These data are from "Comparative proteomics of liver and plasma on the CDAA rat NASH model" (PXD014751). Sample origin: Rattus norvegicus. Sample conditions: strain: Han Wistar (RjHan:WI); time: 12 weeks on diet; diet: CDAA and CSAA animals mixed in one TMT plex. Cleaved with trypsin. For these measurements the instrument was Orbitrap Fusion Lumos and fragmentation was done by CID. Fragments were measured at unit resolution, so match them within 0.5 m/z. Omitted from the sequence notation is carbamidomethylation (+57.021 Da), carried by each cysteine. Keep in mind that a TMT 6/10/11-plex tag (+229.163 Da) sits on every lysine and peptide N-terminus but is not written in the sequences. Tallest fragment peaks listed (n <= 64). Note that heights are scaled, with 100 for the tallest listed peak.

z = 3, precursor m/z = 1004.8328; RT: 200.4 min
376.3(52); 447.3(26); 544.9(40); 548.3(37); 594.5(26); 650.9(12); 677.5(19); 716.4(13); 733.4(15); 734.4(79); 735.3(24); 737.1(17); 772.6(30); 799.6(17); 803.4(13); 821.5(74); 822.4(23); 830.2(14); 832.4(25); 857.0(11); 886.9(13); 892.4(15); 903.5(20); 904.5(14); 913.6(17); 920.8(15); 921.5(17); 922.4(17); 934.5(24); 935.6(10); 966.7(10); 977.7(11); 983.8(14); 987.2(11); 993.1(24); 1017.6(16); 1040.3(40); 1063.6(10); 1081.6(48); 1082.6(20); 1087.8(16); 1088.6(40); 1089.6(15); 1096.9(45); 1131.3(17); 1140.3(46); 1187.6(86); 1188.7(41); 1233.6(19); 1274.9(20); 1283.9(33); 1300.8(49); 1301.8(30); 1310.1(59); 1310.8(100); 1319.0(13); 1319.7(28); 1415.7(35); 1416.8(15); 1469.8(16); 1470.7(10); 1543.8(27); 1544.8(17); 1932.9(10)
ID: AETSDVANAVLDGADCIM(ox)LSGETAK, 0.99
Mods: oxidation on M18
Chemical formula: C119[13C]8H212N30[15N]2O47S2
Precursor error: -2.2 ppm
Backbone bonds with an ion: 19 of 24
Source protein: Pyruvate kinase PKLR (Pklr, P12928)
Species: Rattus norvegicus
Measured neutral mass: 3011.477 Da
Order not shown by the fragments: A1-D5, C16-I17
Peaks accounted for:
376.3(52) [y1]; 447.3(26) [y2]; 544.9(40) [b9²⁺]; 548.3(37) [y3]; 594.5(26) [b10²⁺]; 650.9(12) [b11²⁺]; 677.5(19) [y4]; 716.4(13) [y5-H2O]; 733.4(15) [b5]; 734.4(79) [y5]; 735.3(24) [y5 13C]; 737.1(17) [b13²⁺]; 772.6(30) [b14²⁺]; 799.6(17) [y13²⁺]; 803.4(13) [y6-H2O]; 821.5(74) [y6]; 822.4(23) [y6 13C]; 830.2(14) [b15²⁺]; 832.4(25) [b6]; 857.0(11) [y14²⁺]; 886.9(13) [?]; 892.4(15) [?]; 903.5(20) [b7]; 904.5(14) [b7 13C]; 913.6(17) [y15²⁺]; 920.8(15) [?]; 921.5(17) [?]; 922.4(17) [?]; 934.5(24) [y7]; 935.6(10) [y7 13C]; 966.7(10) [b17²⁺]; 977.7(11) [?]; 983.8(14) [?]; 987.2(11) [?]; 993.1(24) [?]; 1017.6(16) [b8]; 1040.3(40) [b18²⁺]; 1063.6(10) [y8-H2O]; 1081.6(48) [y8]; 1082.6(20) [y8 13C]; 1087.8(16) [b19-H2O²⁺]; 1088.6(40) [b9]; 1089.6(15) [b9 13C]; 1096.9(45) [b19²⁺]; 1131.3(17) [?]; 1140.3(46) [b20²⁺ or y20²⁺]; 1187.6(86) [b10]; 1188.7(41) [b10 13C]; 1233.6(19) [?]; 1274.9(20) [b23-H2O²⁺]; 1283.9(33) [b23²⁺]; 1300.8(49) [b11]; 1301.8(30) [b11 13C]; 1310.1(59) [b24-H2O²⁺]; 1310.8(100) [?]; 1319.0(13) [b24²⁺]; 1319.7(28) [?]; 1415.7(35) [b12]; 1416.8(15) [b12 13C]; 1469.8(16) [y11]; 1470.7(10) [y11 13C]; 1543.8(27) [b14]; 1544.8(17) [b14 13C]; 1932.9(10) [?]